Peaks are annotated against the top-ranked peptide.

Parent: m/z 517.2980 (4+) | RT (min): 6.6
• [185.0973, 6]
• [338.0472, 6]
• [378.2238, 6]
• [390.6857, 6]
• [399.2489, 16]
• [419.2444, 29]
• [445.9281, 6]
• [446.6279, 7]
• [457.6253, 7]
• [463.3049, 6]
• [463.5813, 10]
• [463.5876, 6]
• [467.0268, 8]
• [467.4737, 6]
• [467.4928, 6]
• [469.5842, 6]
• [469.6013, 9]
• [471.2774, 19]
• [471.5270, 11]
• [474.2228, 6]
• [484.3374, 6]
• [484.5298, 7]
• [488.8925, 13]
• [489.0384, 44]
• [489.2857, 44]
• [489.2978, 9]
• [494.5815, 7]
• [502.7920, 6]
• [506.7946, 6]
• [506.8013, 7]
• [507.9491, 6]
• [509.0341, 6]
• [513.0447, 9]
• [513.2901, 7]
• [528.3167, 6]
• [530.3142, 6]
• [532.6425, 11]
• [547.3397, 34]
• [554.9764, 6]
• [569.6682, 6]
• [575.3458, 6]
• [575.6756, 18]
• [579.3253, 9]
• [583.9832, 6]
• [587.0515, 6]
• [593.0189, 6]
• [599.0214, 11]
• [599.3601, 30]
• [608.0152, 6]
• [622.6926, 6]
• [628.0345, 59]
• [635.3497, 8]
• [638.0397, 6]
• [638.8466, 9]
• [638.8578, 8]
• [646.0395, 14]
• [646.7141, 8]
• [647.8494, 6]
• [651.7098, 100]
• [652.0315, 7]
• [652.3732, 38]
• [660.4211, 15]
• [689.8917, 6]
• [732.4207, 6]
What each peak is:
m/z 419.2444: y(3) +MLR
m/z 547.3397: y(4) +K
m/z 660.4211: y(5) +L
m/z 399.2489: y(6)^2 +H
m/z 532.6425: y(12)^3
m/z 575.3458: y(13)^3 +K
m/z 599.0214: y(14)^3 +A
m/z 628.0345: y(15)^3 +S
m/z 471.2774: y(15)^4
m/z 651.7098: y(16)^3 +A
m/z 489.0384: y(16)^4
m/z 378.2238: b(7)^2
m/z 635.3497: b(11)^2
m/z 469.5842: b(12)^3 +H
m/z 530.3142: y(4)-NH3
m/z 647.8494: y(10)-NH3^2
m/z 513.0447: parent-NH3^4
m/z 484.3374: int(AKRK)
m/z 471.5270: y(15)^4 isotope
m/z 489.2857: y(16)^4 isotope
Sequences that fit: {"(ac)-AASAKRKQEEKHLKMLR": 0.98}
PTMs: acetylation on the N-terminus
Error: +2.4 ppm
Explained intensity: 55%
Backbone bonds with an ion: 10 of 16
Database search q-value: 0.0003
Species: Mus musculus
Observed mass: 2065.163 Da

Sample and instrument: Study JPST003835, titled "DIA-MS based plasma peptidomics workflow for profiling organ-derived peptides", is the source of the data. Source species: Mus musculus. Conditions of this sample: material: hippocampus; extract: endogenous peptide extract. No protease was added before measurement. MS/MS acquired on timsTOF HT.